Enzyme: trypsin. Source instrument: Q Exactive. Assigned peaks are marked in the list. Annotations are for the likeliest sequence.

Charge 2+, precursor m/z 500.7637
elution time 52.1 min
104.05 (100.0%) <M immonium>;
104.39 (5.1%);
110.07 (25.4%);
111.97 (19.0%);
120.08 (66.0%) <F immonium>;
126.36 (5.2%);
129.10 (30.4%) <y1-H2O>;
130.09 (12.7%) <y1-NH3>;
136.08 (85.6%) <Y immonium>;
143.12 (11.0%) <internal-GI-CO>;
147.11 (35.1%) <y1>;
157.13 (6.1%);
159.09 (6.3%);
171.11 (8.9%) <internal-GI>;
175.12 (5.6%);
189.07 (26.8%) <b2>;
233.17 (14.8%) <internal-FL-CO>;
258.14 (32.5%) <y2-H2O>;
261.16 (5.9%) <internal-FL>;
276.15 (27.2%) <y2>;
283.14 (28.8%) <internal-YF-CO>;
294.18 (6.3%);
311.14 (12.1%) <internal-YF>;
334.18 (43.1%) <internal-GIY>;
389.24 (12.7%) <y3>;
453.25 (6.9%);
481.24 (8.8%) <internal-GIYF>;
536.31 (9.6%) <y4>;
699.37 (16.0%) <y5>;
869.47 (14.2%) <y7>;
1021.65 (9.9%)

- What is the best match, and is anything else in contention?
  1. MGIYFLEK (0.99)